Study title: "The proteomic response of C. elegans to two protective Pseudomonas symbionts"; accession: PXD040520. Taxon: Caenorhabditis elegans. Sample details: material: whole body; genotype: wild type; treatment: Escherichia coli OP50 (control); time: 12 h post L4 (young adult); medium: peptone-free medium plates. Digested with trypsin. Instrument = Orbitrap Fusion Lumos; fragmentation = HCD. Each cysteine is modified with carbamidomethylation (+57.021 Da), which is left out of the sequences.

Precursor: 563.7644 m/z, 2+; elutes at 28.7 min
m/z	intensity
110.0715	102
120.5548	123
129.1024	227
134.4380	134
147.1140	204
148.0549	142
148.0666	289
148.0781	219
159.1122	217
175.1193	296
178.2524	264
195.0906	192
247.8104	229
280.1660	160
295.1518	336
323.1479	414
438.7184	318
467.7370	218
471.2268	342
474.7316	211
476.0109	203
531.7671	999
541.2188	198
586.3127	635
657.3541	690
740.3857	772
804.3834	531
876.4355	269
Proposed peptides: {"GAGHM(ox)APQWR": "firm"}
Modified residues: oxidation on M5
Calculated monoisotopic mass: 1125.5138 Da
Backbone bonds with an ion: 5 of 9
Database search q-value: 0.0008
Protein match: Serine carboxypeptidase ctsa-1.1 (ctsa-1.1, P52717)
Residues: 443-452
Organism: Caenorhabditis elegans
Measured neutral mass: 1125.514 Da
Assigned peaks:
175.1193 y1
586.3127 y4
657.3541 y5
804.3834 y6
471.2268 y7++
323.1479 b4
541.2188 b6
740.3857 y6-CH4SO
295.1518 a4
531.7671 prec-CH4SO++
110.0715 imm. H